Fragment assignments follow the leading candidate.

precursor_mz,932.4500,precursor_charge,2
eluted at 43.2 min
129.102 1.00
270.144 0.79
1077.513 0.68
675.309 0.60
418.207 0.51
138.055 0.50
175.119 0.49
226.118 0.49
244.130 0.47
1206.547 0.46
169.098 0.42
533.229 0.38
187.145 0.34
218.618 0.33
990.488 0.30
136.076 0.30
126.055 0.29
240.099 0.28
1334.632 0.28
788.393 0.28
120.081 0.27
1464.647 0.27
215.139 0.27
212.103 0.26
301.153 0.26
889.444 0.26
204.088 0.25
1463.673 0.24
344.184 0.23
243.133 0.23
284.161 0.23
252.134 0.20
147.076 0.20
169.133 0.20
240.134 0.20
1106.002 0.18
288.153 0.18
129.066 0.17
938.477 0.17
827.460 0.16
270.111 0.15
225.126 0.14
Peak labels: 175.119 y1 +R, 418.207 y3 +NE, 533.229 y4 +D, 675.309 y6 +AA, 788.393 y7 +L, 889.444 y8 +T, 990.488 y9 +T, 1077.513 y10 +S, 1206.547 y11 +E, 1334.632 y12 +Q, 1463.673 y13 +E, 288.153 b3 +VST, 169.098 b2-H2O, 270.144 b3-H2O, 187.145 internal TL-CO, 215.139 internal TL, 225.126 internal LE-H2O, 243.133 internal LE, 344.184 internal TLE
Candidates:
- VSTLEQESTTLAADNER (confidence 99%)
Modified residues: none
Chemical formula: C75H126N22O33
Calculated monoisotopic mass: 1862.8858 Da
Mass error: -0.2 ppm
Bond coverage: 12 of 16
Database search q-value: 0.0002
Neutral mass: 1862.885 Da

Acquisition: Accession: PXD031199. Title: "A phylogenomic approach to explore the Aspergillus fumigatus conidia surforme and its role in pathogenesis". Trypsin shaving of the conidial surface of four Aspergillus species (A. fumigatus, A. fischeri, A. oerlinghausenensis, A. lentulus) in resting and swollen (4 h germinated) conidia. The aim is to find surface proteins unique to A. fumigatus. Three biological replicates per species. Conditions of this sample: material: conidial surface peptides (trypsin shaving); medium: potato dextrose agar. The protease here was trypsin. Spectra were acquired on Q Exactive HF.